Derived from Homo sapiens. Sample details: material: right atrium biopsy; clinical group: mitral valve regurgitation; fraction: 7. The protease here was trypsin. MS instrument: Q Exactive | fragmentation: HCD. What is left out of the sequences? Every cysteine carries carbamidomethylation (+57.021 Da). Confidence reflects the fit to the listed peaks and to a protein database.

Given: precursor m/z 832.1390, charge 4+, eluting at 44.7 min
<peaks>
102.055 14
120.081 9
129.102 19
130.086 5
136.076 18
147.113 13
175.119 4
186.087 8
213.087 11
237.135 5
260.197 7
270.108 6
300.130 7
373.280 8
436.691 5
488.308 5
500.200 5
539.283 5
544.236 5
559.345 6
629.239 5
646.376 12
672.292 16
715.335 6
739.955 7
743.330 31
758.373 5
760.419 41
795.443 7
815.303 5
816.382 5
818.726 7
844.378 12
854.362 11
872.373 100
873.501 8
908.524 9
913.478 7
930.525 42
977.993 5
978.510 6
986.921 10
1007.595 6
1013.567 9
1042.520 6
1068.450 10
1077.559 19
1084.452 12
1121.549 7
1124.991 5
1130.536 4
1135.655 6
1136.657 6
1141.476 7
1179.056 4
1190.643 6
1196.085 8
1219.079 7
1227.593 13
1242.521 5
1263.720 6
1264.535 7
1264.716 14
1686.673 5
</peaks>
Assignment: Q[+0.9840]REEQAEPDGTEEADKSAYLM[+15.9949]GLNSADLLK
ID confidence: good, 95%
Modifications: deamidation on Q1 and oxidation on M21
Theoretical neutral mass: 3324.5304 Da
Error: -1.0 ppm
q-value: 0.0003
Protein: Myosin-7 (MYH7, P12883)
Protein positions: 368-397
Species: Homo sapiens
Measured neutral mass: 3324.527 Da
Residues the ladder does not order: Q1-E4, A14-D15, K16-A18
Identified fragments: y1 +K (147.113), y2 +L (260.197), y3 +L (373.280), y4 +D (488.308), y5 +A (559.345), y6 +S (646.376), y7 +N (760.419), y8 +L (873.501), y9 +G (930.525), y10 +M[+15.9949] (1077.559), y10(2+) (539.283), y11 +L (1190.643), y17(2+) (913.478), y18(2+) +E (977.993), y19(2+) +E (1042.520), y21(2+) +GT (1121.549), y22(2+) +D (1179.056), y23(2+) +P (1227.593), y23(3+) (818.726), b4 (544.236), b5 +Q (672.292), b6 +A (743.330), b7 +E (872.373), b7(2+) (436.691), b9 +PD (1084.452), b10 +G (1141.476), b11 +T (1242.521), b15 (1686.673), b18(2+) +KSA (986.921), b19(2+) +Y (1068.450), b20(2+) +L (1124.991), y1-H2O (129.102), y1-NH3 (130.086), y10-CH4SO (1013.567), y23-NH3(2+) (1219.079), b7-H2O (854.362), a1 (102.055), a6 (715.335), a7 (844.378), PD internal (213.087), PDG internal (270.108), PDGTE internal (500.200), PDGTEE internal (629.239), imm(Y) (136.076)